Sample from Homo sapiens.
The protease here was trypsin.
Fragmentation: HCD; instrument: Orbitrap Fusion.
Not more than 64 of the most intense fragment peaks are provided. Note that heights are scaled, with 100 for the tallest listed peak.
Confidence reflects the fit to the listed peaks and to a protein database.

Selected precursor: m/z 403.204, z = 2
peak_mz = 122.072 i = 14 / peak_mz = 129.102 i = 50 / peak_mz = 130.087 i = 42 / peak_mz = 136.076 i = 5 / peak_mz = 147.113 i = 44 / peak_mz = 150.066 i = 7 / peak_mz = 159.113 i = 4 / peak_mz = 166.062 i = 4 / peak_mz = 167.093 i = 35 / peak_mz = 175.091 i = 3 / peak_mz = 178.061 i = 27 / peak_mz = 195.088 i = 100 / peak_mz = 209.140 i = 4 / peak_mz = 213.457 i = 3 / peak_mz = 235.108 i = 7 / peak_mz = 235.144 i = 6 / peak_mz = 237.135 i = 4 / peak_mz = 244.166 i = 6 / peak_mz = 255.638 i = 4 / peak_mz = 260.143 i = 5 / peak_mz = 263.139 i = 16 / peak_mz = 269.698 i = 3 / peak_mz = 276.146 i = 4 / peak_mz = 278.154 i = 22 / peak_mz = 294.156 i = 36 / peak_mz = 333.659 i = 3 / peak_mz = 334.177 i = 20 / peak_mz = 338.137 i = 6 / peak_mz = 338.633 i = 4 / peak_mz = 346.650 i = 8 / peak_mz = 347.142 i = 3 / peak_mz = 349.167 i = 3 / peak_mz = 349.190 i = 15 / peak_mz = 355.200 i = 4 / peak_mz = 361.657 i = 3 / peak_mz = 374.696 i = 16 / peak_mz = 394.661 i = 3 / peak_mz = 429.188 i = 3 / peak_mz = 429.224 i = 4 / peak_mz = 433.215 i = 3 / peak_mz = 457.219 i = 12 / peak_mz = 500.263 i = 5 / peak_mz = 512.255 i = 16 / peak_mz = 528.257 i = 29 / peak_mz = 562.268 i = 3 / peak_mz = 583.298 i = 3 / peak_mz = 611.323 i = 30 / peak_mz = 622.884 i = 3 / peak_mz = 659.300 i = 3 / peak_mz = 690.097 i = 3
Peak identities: {"y_1": 147.113, "y_2": 278.154, "y_3": 349.190, "y_4": 512.255, "y_5": 611.323, "y_6²⁺": 374.696, "b_2": 195.088, "b_3": 294.156, "b_4": 457.219, "b_5": 528.257, "b_6": 659.300, "y_1-H2O": 129.102, "y_1-NH3": 130.087, "y_2-H2O": 260.143, "b_3-H2O": 276.146, "a_2": 167.093, "a_4": 429.224, "a_5": 500.263, "internal HV-CO": 209.140, "internal YA": 235.108, "internal VY-CO": 235.144, "internal HV": 237.135, "internal VY": 263.139, "internal VYA": 334.177, "Y immonium": 136.076}
What it could be:
1. GHVYAMK, 0.99
Modifications: none; Molecular formula: C36H56N10O9S; Calculated mass: 804.3952 Da; Matched intensity: 81%; Cleavages seen: 6 of 6; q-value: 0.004; Protein: Serine/threonine-protein kinase 38 (STK38, Q15208); Protein positions: 112-118; Taxon: Homo sapiens; Order not shown by the fragments: none